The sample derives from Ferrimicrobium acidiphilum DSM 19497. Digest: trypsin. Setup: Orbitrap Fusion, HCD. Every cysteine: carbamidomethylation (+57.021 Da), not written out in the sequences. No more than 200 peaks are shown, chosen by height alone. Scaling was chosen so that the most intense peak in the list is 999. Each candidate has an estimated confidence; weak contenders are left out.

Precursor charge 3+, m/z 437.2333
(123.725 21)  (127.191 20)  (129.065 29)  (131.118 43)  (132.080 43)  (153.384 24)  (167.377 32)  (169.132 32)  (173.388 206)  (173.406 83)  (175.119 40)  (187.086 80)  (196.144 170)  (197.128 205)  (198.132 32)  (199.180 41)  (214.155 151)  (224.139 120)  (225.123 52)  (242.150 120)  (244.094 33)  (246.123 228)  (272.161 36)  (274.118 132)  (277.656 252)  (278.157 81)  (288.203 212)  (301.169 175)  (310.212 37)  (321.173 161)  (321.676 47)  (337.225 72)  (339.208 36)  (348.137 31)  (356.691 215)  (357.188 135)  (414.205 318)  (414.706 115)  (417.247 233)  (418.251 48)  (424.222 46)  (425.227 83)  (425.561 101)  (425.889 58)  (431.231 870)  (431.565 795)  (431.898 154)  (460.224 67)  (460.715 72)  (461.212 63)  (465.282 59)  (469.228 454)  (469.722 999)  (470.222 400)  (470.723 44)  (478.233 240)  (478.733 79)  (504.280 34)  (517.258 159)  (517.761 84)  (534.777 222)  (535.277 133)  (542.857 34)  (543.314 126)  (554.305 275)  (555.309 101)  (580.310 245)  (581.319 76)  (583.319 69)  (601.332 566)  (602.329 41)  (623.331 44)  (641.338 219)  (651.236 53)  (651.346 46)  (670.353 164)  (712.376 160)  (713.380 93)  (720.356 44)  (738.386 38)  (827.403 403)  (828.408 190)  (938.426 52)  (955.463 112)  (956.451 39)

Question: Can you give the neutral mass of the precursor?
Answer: Taking the proton mass 1.00728 off the m/z and then multiplying by 3 gives 1308.678 Da.

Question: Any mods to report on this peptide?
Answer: Negative.

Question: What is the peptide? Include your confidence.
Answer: QLIQDASHELR (confidence 99%)

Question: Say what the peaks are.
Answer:
ion	m/z
y1	175.119
y2	288.203
y3	417.247
y4	554.305
y4^2	277.656
y5	641.338
y5^2	321.173
y6	712.376
y6^2	356.691
y7	827.403
y7^2	414.205
y8	955.463
y8^2	478.233
y9^2	534.777
b2	242.150
y5-18	623.331
y8-17	938.426
y8-18^2	469.228
y8-17^2	469.722
b2-18	224.139
b2-17	225.123
b3-18	337.225
b4-18	465.282
b5-18	580.310
b6-18	651.346
b7-18	738.386
a2	214.155
precursor-18^3	431.231
QD internal	244.094
y4^2 isotope	278.157
y5^2 isotope	321.676
y7^2 isotope	414.706
y3 isotope	418.251
precursor-18^3 isotope	431.565
precursor-18^3 2nd isotope	431.898
y8-17^2 isotope	470.222
y8-17^2 2nd isotope	470.723
y8^2 isotope	478.733
y9^2 isotope	535.277
y4 isotope	555.309
y6 isotope	713.380
y7 isotope	828.408

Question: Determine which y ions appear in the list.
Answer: y1, y2, y3, y4, y5, y6, y7, y8 and y9.

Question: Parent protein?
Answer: histidine kinase (mprB, A0A0D8FXP7), residues 243 to 253.